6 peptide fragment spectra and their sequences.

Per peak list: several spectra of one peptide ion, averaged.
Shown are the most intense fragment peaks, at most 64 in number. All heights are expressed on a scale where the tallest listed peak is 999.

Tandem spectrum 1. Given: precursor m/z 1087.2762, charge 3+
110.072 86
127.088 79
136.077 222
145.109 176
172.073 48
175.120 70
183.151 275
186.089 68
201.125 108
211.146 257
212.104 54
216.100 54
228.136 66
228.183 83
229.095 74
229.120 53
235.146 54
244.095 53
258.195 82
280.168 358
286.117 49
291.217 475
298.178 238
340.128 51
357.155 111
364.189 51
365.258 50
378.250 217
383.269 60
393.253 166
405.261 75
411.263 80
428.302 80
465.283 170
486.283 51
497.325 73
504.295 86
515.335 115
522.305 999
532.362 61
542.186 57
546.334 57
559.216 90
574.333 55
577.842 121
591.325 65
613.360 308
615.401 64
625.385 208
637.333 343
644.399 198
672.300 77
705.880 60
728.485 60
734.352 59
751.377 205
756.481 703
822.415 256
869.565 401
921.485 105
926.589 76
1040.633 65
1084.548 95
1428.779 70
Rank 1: [iTRAQ4plex]-ILGSQIIGNNASDLILPLSIYVANNGSSK[iTRAQ4plex] (good)
Cleavages seen: 11 of 28
Annotation:
110.072 86 ?
127.088 79 ?
136.077 222 Y immonium
145.109 176 intact tag
172.073 48 internal GN
175.120 70 ?
183.151 275 internal LP-28
186.089 68 internal NA
201.125 108 internal LS
211.146 257 internal LP
212.104 54 ?
216.100 54 internal SQ
228.136 66 ?
228.183 83 ?
229.095 74 internal NN
229.120 53 internal DL
235.146 54 ?
244.095 53 ?
258.195 82 b1
280.168 358 internal PLS-18
286.117 49 internal GNN
291.217 475 y1
298.178 238 internal PLS
340.128 51 ?
357.155 111 internal GNNA
364.189 51 internal SIY
365.258 50 ?
378.250 217 y2
383.269 60 ?
393.253 166 ?
405.261 75 ?
411.263 80 internal LPLS
428.302 80 b3
465.283 170 y3
486.283 51 ?
497.325 73 b4-18
504.295 86 y4-18
515.335 115 b4
522.305 999 y4
532.362 61 ?
542.186 57 ?
546.334 57 ?
559.216 90 ?
574.333 55 internal PLSIY
577.842 121 ?
591.325 65 ?
613.360 308 ?
615.401 64 ?
625.385 208 b5-18
637.333 343 ?
644.399 198 ?
672.300 77 ?
705.880 60 ?
728.485 60 a6
734.352 59 ?
751.377 205 ?
756.481 703 b6
822.415 256 ?
869.565 401 b7
921.485 105 ?
926.589 76 b8
1040.633 65 b9
1084.548 95 ?
1428.779 70 ?

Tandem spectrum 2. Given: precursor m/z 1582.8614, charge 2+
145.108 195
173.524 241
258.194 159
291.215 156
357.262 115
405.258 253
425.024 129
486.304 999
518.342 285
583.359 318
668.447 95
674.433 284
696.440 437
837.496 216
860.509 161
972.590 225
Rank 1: [iTRAQ4plex]-LVEPIYLVDISC[Carbamidomethyl]PQDVVSGVYGVLNK[iTRAQ4plex] (good)
Cleavages seen: 11 of 25
Annotation:
145.108 195 intact tag
173.524 241 ?
258.194 159 b1
291.215 156 y1
357.262 115 b2
405.258 253 y2
425.024 129 ?
486.304 999 b3
518.342 285 y3
583.359 318 b4
668.447 95 a5
674.433 284 y5
696.440 437 b5
837.496 216 y6
860.509 161 ?
972.590 225 b7

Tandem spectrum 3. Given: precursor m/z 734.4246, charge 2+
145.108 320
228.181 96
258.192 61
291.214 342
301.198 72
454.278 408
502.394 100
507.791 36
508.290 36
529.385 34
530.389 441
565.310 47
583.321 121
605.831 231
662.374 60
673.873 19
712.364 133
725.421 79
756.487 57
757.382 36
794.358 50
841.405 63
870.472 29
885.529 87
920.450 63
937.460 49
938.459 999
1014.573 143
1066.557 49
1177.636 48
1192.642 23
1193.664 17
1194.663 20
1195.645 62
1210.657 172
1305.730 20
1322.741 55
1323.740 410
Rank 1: [iTRAQ4plex]-IK[iTRAQ4plex]PEEEYK[iTRAQ4plex] (firm)
Cleavages seen: 7 of 7
Annotation:
145.108 320 intact tag
228.181 96 ?
258.192 61 b1
291.214 342 y1
301.198 72 ?
454.278 408 y2
502.394 100 a2
507.791 36 b6(2+)
508.290 36 b6(2+) isotope
529.385 34 ?
530.389 441 b2
565.310 47 y3-18
583.321 121 y3
605.831 231 y7(2+)
662.374 60 ?
673.873 19 ?
712.364 133 y4
725.421 79 precursor-18(2+)
756.487 57 b4
757.382 36 ?
794.358 50 ?
841.405 63 y5
870.472 29 ?
885.529 87 b5
920.450 63 y6-18
937.460 49 ?
938.459 999 y6
1014.573 143 b6
1066.557 49 ?
1177.636 48 b7
1192.642 23 y7-18
1193.664 17 y7-18 isotope
1194.663 20 y7-18 2nd isotope
1195.645 62 ?
1210.657 172 y7
1305.730 20 ?
1322.741 55 ?
1323.740 410 ?

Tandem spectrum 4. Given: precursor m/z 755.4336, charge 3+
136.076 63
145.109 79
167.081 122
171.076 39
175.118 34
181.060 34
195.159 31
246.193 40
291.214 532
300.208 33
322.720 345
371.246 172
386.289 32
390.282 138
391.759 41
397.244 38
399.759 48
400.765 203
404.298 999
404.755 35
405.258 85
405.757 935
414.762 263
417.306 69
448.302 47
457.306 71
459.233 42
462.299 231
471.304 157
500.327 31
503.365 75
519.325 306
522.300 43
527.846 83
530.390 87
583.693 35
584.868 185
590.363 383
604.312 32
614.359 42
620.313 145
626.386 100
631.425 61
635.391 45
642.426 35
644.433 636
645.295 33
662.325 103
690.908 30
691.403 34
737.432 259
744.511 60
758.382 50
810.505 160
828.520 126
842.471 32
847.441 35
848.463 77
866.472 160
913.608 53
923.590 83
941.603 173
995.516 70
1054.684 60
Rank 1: [iTRAQ4plex]-K[iTRAQ4plex]INPSLLNTEEFADLK[iTRAQ4plex] (firm)
Cleavages seen: 15 of 15
Annotation:
136.076 63 ?
145.109 79 intact tag
167.081 122 ?
171.076 39 ?
175.118 34 ?
181.060 34 ?
195.159 31 ?
246.193 40 ?
291.214 532 y1
300.208 33 ?
322.720 345 b3(2+)
371.246 172 b4(2+)
386.289 32 y2-18
390.282 138 ?
391.759 41 ?
397.244 38 ?
399.759 48 ?
400.765 203 ?
404.298 999 y2
404.755 35 ?
405.258 85 ?
405.757 935 b5-18(2+)
414.762 263 b5(2+)
417.306 69 b1
448.302 47 ?
457.306 71 ?
459.233 42 ?
462.299 231 b6-18(2+)
471.304 157 b6(2+)
500.327 31 ?
503.365 75 ?
519.325 306 y3
522.300 43 ?
527.846 83 b7(2+)
530.390 87 b2
583.693 35 ?
584.868 185 b8(2+)
590.363 383 y4
604.312 32 ?
614.359 42 ?
620.313 145 ?
626.386 100 b9-18(2+)
631.425 61 ?
635.391 45 b9(2+)
642.426 35 ?
644.433 636 b3
645.295 33 ?
662.325 103 ?
690.908 30 b10-18(2+)
691.403 34 b10-17(2+)
737.432 259 y5
744.511 60 ?
758.382 50 ?
810.505 160 b5-18
828.520 126 b5
842.471 32 ?
847.441 35 ?
848.463 77 y6-18
866.472 160 y6
913.608 53 a6
923.590 83 b6-18
941.603 173 b6
995.516 70 y7
1054.684 60 b7

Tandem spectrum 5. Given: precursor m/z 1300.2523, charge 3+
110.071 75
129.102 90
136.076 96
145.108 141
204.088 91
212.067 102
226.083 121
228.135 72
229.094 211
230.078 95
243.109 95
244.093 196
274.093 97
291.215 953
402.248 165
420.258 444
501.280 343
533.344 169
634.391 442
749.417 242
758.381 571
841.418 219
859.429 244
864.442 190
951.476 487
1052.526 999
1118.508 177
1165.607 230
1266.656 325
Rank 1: [iTRAQ4plex]-LNEEQTSGDQNDLSDNNENNQETITSDDTLEK[iTRAQ4plex] (good)
Cleavages seen: 14 of 31
Annotation:
110.071 75 ?
129.102 90 ?
136.076 96 ?
145.108 141 intact tag
204.088 91 ?
212.067 102 ?
226.083 121 internal NE-18
228.135 72 ?
229.094 211 internal NN
230.078 95 internal ND
243.109 95 internal QN
244.093 196 internal NE
274.093 97 ?
291.215 953 y1
402.248 165 y2-18
420.258 444 y2
501.280 343 b3
533.344 169 y3
634.391 442 y4
749.417 242 y5
758.381 571 b5
841.418 219 b6-18
859.429 244 b6
864.442 190 y6
951.476 487 y7
1052.526 999 y8
1118.508 177 b9
1165.607 230 y9
1266.656 325 y10

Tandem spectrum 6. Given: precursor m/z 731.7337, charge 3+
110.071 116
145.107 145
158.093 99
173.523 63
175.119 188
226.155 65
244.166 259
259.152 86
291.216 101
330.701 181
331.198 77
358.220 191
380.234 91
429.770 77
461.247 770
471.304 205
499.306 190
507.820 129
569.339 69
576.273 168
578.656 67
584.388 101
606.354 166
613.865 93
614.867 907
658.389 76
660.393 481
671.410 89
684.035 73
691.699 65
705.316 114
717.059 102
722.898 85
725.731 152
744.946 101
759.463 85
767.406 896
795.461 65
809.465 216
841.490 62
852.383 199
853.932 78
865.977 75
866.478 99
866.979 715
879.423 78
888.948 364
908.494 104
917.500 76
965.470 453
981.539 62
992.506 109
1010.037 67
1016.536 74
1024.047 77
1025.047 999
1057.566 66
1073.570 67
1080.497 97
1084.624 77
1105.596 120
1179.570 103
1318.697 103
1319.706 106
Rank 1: [iTRAQ4plex]-K[iTRAQ4plex]AGDVVRVDIFEDTQGR (firm)
Cleavages seen: 14 of 16
Annotation:
110.071 116 ?
145.107 145 intact tag
158.093 99 y1-17
173.523 63 ?
175.119 188 y1
226.155 65 ?
244.166 259 ?
259.152 86 ?
291.216 101 ?
330.701 181 b4(2+)
331.198 77 b4(2+) isotope
358.220 191 ?
380.234 91 b5(2+)
429.770 77 b6(2+)
461.247 770 y4
471.304 205 ?
499.306 190 b7-17(2+)
507.820 129 b7(2+)
569.339 69 ?
576.273 168 y5
578.656 67 ?
584.388 101 ?
606.354 166 b9-17(2+)
613.865 93 ?
614.867 907 b9(2+)
658.389 76 ?
660.393 481 b4
671.410 89 b10(2+)
684.035 73 ?
691.699 65 ?
705.316 114 y6
717.059 102 ?
722.898 85 ?
725.731 152 precursor-18(3+)
744.946 101 b11(2+)
759.463 85 b5
767.406 896 y13(2+)
795.461 65 ?
809.465 216 b12(2+)
841.490 62 ?
852.383 199 y7
853.932 78 ?
865.977 75 ?
866.478 99 ?
866.979 715 b13(2+)
879.423 78 ?
888.948 364 y16(2+)
908.494 104 b14-18(2+)
917.500 76 b14(2+)
965.470 453 y8
981.539 62 b15(2+)
992.506 109 ?
1010.037 67 b16(2+)
1016.536 74 ?
1024.047 77 ?
1025.047 999 ?
1057.566 66 ?
1073.570 67 ?
1080.497 97 y9
1084.624 77 ?
1105.596 120 ?
1179.570 103 y10
1318.697 103 ?
1319.706 106 ?

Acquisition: The sample is from Plasmodium falciparum. Fragmentation | HCD.